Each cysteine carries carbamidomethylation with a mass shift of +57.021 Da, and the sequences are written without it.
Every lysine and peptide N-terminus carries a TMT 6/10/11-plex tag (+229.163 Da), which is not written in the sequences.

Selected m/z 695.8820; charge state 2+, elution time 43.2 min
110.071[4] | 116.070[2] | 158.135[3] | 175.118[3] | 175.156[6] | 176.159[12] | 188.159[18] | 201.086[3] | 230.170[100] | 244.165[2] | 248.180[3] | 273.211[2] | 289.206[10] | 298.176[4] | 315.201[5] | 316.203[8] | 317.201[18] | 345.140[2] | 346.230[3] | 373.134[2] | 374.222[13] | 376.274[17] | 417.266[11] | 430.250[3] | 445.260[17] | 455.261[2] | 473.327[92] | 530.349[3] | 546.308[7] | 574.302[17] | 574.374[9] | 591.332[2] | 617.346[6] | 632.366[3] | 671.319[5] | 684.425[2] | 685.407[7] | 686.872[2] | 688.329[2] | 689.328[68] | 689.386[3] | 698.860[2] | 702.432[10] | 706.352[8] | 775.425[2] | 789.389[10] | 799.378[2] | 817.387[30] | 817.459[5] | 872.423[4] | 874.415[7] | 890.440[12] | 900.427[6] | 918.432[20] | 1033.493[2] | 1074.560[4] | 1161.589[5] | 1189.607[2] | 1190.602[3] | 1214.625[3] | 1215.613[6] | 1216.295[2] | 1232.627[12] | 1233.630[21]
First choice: SGAEDQTPK
Probability: 99%
Competing matches: none
Elemental formula: C53[13C]8H101N13[15N]2O21 | Calculated monoisotopic mass: 1389.7506 Da | Error: -0.8 ppm | Bond coverage: 8 of 8 | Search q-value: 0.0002 | Residues the ladder does not order: none
Assigned peaks: 376.274 -> y1; 473.327 -> y2; 574.374 -> y3; 702.432 -> y4; 817.459 -> y5; 1074.560 -> y8; 317.201 -> b1; 374.222 -> b2; 445.260 -> b3; 574.302 -> b4; 689.328 -> b5; 817.387 -> b6; 918.432 -> b7; 684.425 -> y4-H2O; 685.407 -> y4-NH3; 671.319 -> b5-H2O; 799.378 -> b6-H2O; 900.427 -> b7-H2O; 289.206 -> a1; 346.230 -> a2; 417.266 -> a3; 546.308 -> a4; 789.389 -> a6; 890.440 -> a7; 686.872 -> parent-H2O^2; 201.086 -> int(AE); 345.140 -> int(DQT); 373.134 -> int(EDQ); 230.170 -> tag ion

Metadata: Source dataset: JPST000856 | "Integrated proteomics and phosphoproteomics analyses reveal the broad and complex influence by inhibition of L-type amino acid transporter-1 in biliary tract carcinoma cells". The specimen is from Homo sapiens. Sample details: strain: KKU-100; material: biliary tract cancer cells; extract: whole proteome. The protease used was trypsin. Acquired on Q Exactive.